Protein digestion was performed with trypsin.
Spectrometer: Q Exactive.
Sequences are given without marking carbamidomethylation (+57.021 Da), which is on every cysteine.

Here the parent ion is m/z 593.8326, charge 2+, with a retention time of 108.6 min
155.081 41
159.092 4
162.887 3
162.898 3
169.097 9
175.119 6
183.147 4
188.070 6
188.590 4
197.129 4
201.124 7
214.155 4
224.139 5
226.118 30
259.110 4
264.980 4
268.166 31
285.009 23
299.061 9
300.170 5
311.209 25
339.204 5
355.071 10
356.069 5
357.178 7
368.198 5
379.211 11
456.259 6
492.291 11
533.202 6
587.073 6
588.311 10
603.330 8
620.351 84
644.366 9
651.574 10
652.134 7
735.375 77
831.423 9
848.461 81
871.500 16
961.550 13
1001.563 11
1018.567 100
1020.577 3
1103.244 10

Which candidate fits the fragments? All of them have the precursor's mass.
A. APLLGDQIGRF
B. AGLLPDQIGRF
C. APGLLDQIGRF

Choose C, APGLLDQIGRF. Series b and y, matched ions: 7 for A, 5 for B and 11 for C.

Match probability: 99%
Matched peaks: {"379.211": "y3", "492.291": "y4", "620.351": "y5", "735.375": "y6", "368.198": "y6++", "848.461": "y7", "961.550": "y8", "1018.567": "y9", "169.097": "b2", "226.118": "b3", "339.204": "b4", "603.330": "y5-NH3", "831.423": "y7-NH3", "311.209": "a4", "155.081": "int. PG", "268.166": "int. PGL", "357.178": "int. LDQ"}